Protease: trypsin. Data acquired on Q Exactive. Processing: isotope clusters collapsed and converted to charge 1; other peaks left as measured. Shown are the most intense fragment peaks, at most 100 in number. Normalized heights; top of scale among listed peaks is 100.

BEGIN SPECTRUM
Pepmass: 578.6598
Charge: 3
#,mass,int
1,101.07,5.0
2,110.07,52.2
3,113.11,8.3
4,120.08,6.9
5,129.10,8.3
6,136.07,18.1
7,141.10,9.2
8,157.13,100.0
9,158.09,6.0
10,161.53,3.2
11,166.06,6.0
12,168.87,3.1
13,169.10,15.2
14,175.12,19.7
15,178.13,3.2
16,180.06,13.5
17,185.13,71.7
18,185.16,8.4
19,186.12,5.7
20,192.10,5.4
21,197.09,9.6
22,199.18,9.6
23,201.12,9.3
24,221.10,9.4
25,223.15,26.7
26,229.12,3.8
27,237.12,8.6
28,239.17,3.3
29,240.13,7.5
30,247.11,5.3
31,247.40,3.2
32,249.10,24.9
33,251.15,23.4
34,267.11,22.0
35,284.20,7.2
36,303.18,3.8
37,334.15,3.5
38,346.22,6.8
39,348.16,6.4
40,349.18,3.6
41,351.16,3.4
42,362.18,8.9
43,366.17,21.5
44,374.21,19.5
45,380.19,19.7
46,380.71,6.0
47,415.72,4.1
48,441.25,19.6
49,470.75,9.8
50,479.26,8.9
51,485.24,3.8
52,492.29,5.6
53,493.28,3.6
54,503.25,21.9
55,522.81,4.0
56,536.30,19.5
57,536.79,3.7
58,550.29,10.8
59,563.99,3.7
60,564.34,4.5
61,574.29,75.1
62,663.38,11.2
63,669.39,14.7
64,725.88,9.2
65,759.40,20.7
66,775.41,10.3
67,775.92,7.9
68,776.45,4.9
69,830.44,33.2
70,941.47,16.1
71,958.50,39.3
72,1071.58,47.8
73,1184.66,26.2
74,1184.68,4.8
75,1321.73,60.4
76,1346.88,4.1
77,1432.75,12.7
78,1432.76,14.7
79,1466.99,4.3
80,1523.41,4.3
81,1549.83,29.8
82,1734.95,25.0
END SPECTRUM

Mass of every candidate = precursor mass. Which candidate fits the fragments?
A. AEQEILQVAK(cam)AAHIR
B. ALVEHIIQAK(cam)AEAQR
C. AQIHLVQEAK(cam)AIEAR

B. b and y ions matched: 1 for A, 20 for B and 2 for C.

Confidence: 90%
Assignments: 175.12: y1+; 303.18: y2+; 374.21: y3+; 503.25: y4+; 574.29: y5+; 759.40: y6+; 830.44: y7+; 415.72: y7++; 958.50: y8+; 1071.58: y9+; 536.30: y9++; 1184.68: y10+; 1321.73: y11+; 725.88: y12++; 1549.83: y13+; 775.41: y13++; 185.13: b2+; 284.20: b3+; 550.29: b5+; 663.38: b6+; 776.45: b7+; 158.09: y1-NH3+; 485.24: y4-H2O+; 941.47: y8-NH3+; 470.75: y8-H2O++; 1432.76: y12-H2O+; 157.13: a2+; 201.12: int VE-CO; 223.15: int HI-CO; 229.12: int VE; 249.10: int EH-H2O; 251.15: int HI; 267.11: int EH; 348.16: int VEH-H2O; 362.18: int EHI-H2O; 366.17: int VEH; 380.19: int EHI; 479.26: int LVEH; 492.29: int HIIQ; 493.28: int EHII; 101.07: immonium Q; 110.07: immonium H